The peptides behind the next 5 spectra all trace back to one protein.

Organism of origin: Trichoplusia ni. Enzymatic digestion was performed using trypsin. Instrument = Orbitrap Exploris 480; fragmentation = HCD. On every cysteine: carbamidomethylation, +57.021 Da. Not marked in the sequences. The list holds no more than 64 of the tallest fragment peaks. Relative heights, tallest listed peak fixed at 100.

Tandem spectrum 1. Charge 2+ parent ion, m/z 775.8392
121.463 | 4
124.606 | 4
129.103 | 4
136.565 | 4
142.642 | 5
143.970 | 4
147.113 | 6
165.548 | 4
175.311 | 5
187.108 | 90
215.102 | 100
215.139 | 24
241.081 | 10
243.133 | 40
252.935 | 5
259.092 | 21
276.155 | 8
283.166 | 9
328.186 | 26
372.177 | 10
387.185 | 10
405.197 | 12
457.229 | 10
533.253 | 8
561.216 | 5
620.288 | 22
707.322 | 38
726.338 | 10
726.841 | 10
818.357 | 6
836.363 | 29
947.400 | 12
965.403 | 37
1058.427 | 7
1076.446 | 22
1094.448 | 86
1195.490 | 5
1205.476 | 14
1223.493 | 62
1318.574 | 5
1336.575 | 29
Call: DVLEEEESSQEEK
Confidence: almost certain
Labelled peaks:
121.463 | 4 (n/a)
124.606 | 4 (n/a)
129.103 | 4 (y1-H2O)
136.565 | 4 (n/a)
142.642 | 5 (n/a)
143.970 | 4 (n/a)
147.113 | 6 (y1)
165.548 | 4 (n/a)
175.311 | 5 (n/a)
187.108 | 90 (a2)
215.102 | 100 (b2)
215.139 | 24 (LE-CO internal)
241.081 | 10 (EE-H2O internal)
243.133 | 40 (LE internal)
252.935 | 5 (n/a)
259.092 | 21 (EE internal)
276.155 | 8 (y2)
283.166 | 9 (n/a)
328.186 | 26 (b3)
372.177 | 10 (LEE internal)
387.185 | 10 (y3-H2O)
405.197 | 12 (y3)
457.229 | 10 (b4)
533.253 | 8 (y4)
561.216 | 5 (n/a)
620.288 | 22 (y5)
707.322 | 38 (y6)
726.338 | 10 (n/a)
726.841 | 10 (n/a)
818.357 | 6 (y7-H2O)
836.363 | 29 (y7)
947.400 | 12 (y8-H2O)
965.403 | 37 (y8)
1058.427 | 7 (n/a)
1076.446 | 22 (y9-H2O)
1094.448 | 86 (y9)
1195.490 | 5 (n/a)
1205.476 | 14 (y10-H2O)
1223.493 | 62 (y10)
1318.574 | 5 (y11-H2O)
1336.575 | 29 (y11)

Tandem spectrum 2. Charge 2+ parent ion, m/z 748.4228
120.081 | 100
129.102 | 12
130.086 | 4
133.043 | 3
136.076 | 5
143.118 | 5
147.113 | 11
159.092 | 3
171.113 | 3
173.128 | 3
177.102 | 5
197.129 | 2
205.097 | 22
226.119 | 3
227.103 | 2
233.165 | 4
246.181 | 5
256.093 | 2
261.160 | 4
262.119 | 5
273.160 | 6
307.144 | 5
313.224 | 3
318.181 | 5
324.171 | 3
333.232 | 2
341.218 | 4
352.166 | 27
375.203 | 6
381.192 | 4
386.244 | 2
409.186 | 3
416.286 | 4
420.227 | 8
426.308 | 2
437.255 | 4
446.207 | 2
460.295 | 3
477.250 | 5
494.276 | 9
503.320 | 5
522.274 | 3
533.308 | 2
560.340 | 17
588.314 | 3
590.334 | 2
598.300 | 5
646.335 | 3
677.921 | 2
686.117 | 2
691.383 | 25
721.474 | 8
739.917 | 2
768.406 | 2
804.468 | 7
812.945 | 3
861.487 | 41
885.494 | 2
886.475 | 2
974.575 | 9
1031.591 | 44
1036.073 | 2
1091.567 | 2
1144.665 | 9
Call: FGFLGLGIMGSGIVK
Confidence: almost certain
Labelled peaks:
120.081 | 100 (immonium F)
129.102 | 12 (y1-H2O)
130.086 | 4 (y1-NH3)
133.043 | 3 (n/a)
136.076 | 5 (n/a)
143.118 | 5 (LG-CO internal)
147.113 | 11 (y1)
159.092 | 3 (n/a)
171.113 | 3 (LG internal)
173.128 | 3 (n/a)
177.102 | 5 (a2)
197.129 | 2 (n/a)
205.097 | 22 (b2)
226.119 | 3 (n/a)
227.103 | 2 (n/a)
233.165 | 4 (FL-CO internal)
246.181 | 5 (y2)
256.093 | 2 (n/a)
261.160 | 4 (FL internal)
262.119 | 5 (n/a)
273.160 | 6 (n/a)
307.144 | 5 (n/a)
313.224 | 3 (n/a)
318.181 | 5 (GFL internal)
324.171 | 3 (a3)
333.232 | 2 (n/a)
341.218 | 4 (LGLG internal)
352.166 | 27 (b3)
375.203 | 6 (GFLG internal)
381.192 | 4 (n/a)
386.244 | 2 (n/a)
409.186 | 3 (n/a)
416.286 | 4 (y4)
420.227 | 8 (n/a)
426.308 | 2 (n/a)
437.255 | 4 (n/a)
446.207 | 2 (n/a)
460.295 | 3 (n/a)
477.250 | 5 (n/a)
494.276 | 9 (a5)
503.320 | 5 (y5)
522.274 | 3 (b5)
533.308 | 2 (n/a)
560.340 | 17 (y6)
588.314 | 3 (n/a)
590.334 | 2 (n/a)
598.300 | 5 (n/a)
646.335 | 3 (n/a)
677.921 | 2 (n/a)
686.117 | 2 (n/a)
691.383 | 25 (y7)
721.474 | 8 (n/a)
739.917 | 2 (n/a)
768.406 | 2 (n/a)
804.468 | 7 (y8)
812.945 | 3 (n/a)
861.487 | 41 (y9)
885.494 | 2 (n/a)
886.475 | 2 (n/a)
974.575 | 9 (y10)
1031.591 | 44 (y11)
1036.073 | 2 (n/a)
1091.567 | 2 (n/a)
1144.665 | 9 (n/a)

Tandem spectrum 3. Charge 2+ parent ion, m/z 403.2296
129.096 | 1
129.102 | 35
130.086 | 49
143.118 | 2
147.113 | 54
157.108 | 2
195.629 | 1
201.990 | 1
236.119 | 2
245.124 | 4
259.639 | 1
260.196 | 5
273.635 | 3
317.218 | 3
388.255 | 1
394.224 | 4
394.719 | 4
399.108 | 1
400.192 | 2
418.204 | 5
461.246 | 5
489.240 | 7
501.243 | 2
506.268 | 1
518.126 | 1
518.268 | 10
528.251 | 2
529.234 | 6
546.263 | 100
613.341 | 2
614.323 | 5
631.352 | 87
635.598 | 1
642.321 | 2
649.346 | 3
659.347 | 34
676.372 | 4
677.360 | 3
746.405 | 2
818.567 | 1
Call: RSSSAGIK
Confidence: almost certain
Labelled peaks:
129.096 | 1 (n/a)
129.102 | 35 (y1-H2O)
130.086 | 49 (y1-NH3)
143.118 | 2 (n/a)
147.113 | 54 (y1)
157.108 | 2 (n/a)
195.629 | 1 (n/a)
201.990 | 1 (n/a)
236.119 | 2 (b5-H2O++)
245.124 | 4 (b5++)
259.639 | 1 (n/a)
260.196 | 5 (y2)
273.635 | 3 (b6++)
317.218 | 3 (y3)
388.255 | 1 (y4)
394.224 | 4 (p-H2O++)
394.719 | 4 (p-NH3++)
399.108 | 1 (n/a)
400.192 | 2 (b4-H2O)
418.204 | 5 (b4)
461.246 | 5 (a5)
489.240 | 7 (b5)
501.243 | 2 (n/a)
506.268 | 1 (n/a)
518.126 | 1 (n/a)
518.268 | 10 (a6)
528.251 | 2 (b6-H2O)
529.234 | 6 (b6-NH3)
546.263 | 100 (b6)
613.341 | 2 (n/a)
614.323 | 5 (n/a)
631.352 | 87 (a7)
635.598 | 1 (n/a)
642.321 | 2 (b7-NH3)
649.346 | 3 (y7)
659.347 | 34 (b7)
676.372 | 4 (n/a)
677.360 | 3 (n/a)
746.405 | 2 (n/a)
818.567 | 1 (n/a)

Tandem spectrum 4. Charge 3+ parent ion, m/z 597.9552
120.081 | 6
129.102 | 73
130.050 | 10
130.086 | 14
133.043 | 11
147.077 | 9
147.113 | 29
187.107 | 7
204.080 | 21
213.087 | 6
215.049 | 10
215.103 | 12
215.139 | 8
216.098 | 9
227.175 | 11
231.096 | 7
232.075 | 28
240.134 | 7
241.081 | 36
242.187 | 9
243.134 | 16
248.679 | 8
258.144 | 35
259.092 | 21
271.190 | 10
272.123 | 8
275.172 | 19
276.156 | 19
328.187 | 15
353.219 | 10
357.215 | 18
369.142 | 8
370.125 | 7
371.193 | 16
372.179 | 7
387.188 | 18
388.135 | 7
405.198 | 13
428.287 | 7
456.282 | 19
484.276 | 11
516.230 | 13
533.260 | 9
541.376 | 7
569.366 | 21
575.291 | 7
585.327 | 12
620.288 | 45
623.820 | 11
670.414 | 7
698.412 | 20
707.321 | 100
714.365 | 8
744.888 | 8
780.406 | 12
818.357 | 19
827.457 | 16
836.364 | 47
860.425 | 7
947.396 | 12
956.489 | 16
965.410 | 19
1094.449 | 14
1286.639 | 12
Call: LKDVLEEEESSQEEK
Confidence: almost certain
Labelled peaks:
120.081 | 6 (n/a)
129.102 | 73 (y1-H2O)
130.050 | 10 (n/a)
130.086 | 14 (y1-NH3)
133.043 | 11 (n/a)
147.077 | 9 (n/a)
147.113 | 29 (y1)
187.107 | 7 (DV-CO internal)
204.080 | 21 (n/a)
213.087 | 6 (n/a)
215.049 | 10 (n/a)
215.103 | 12 (DV internal)
215.139 | 8 (LE-CO internal)
216.098 | 9 (SQ internal)
227.175 | 11 (n/a)
231.096 | 7 (EE-CO internal)
232.075 | 28 (n/a)
240.134 | 7 (n/a)
241.081 | 36 (EE-H2O internal)
242.187 | 9 (b2)
243.134 | 16 (LE internal)
248.679 | 8 (n/a)
258.144 | 35 (y2-H2O)
259.092 | 21 (EE internal)
271.190 | 10 (n/a)
272.123 | 8 (n/a)
275.172 | 19 (n/a)
276.156 | 19 (y2)
328.187 | 15 (DVL internal)
353.219 | 10 (n/a)
357.215 | 18 (b3)
369.142 | 8 (n/a)
370.125 | 7 (EEE-H2O internal)
371.193 | 16 (n/a)
372.179 | 7 (LEE internal)
387.188 | 18 (y3-H2O)
388.135 | 7 (EEE internal)
405.198 | 13 (y3)
428.287 | 7 (a4)
456.282 | 19 (b4)
484.276 | 11 (n/a)
516.230 | 13 (y4-NH3)
533.260 | 9 (y4)
541.376 | 7 (n/a)
569.366 | 21 (b5)
575.291 | 7 (n/a)
585.327 | 12 (n/a)
620.288 | 45 (y5)
623.820 | 11 (n/a)
670.414 | 7 (a6)
698.412 | 20 (b6)
707.321 | 100 (y6)
714.365 | 8 (n/a)
744.888 | 8 (n/a)
780.406 | 12 (n/a)
818.357 | 19 (y7-H2O)
827.457 | 16 (b7)
836.364 | 47 (y7)
860.425 | 7 (n/a)
947.396 | 12 (y8-H2O)
956.489 | 16 (b8)
965.410 | 19 (y8)
1094.449 | 14 (y9)
1286.639 | 12 (n/a)

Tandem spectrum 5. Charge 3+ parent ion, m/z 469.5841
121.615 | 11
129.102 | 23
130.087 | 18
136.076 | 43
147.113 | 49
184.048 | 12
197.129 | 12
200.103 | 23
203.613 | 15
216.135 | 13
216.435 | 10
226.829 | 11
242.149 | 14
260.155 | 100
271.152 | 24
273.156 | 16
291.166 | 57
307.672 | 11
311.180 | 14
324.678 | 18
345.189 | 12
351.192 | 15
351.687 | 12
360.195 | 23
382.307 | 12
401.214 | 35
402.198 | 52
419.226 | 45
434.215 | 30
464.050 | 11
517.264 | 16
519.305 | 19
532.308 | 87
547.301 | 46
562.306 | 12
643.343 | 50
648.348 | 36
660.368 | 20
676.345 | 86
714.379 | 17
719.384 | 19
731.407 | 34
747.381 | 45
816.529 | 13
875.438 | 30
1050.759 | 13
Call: GGRYLEAQIQGSK
Confidence: almost certain
Labelled peaks:
121.615 | 11 (n/a)
129.102 | 23 (y1-H2O)
130.087 | 18 (y1-NH3)
136.076 | 43 (immonium Y)
147.113 | 49 (y1)
184.048 | 12 (n/a)
197.129 | 12 (n/a)
200.103 | 23 (AQ internal)
203.613 | 15 (n/a)
216.135 | 13 (y2-H2O)
216.435 | 10 (n/a)
226.829 | 11 (n/a)
242.149 | 14 (QI internal)
260.155 | 100 (n/a)
271.152 | 24 (b3)
273.156 | 16 (y3-H2O)
291.166 | 57 (y3)
307.672 | 11 (n/a)
311.180 | 14 (n/a)
324.678 | 18 (n/a)
345.189 | 12 (n/a)
351.192 | 15 (n/a)
351.687 | 12 (n/a)
360.195 | 23 (n/a)
382.307 | 12 (n/a)
401.214 | 35 (y4-H2O)
402.198 | 52 (y4-NH3)
419.226 | 45 (y4)
434.215 | 30 (b4)
464.050 | 11 (n/a)
517.264 | 16 (n/a)
519.305 | 19 (a5)
532.308 | 87 (y5)
547.301 | 46 (b5)
562.306 | 12 (n/a)
643.343 | 50 (y6-NH3)
648.348 | 36 (a6)
660.368 | 20 (y6)
676.345 | 86 (b6)
714.379 | 17 (y7-NH3)
719.384 | 19 (a7)
731.407 | 34 (y7)
747.381 | 45 (b7)
816.529 | 13 (n/a)
875.438 | 30 (b8)
1050.759 | 13 (n/a)

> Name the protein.
Cytokine-like nuclear factor N-PAC (LOC113502935, A0A7E5WIG1).

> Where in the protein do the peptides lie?
LKDVLEEEESSQEEK (113-127), DVLEEEESSQEEK (115-127), RSSSAGIK (162-169), FGFLGLGIMGSGIVK (243-257), GGRYLEAQIQGSK (353-365).

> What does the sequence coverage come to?
51 out of 528 residues (10%).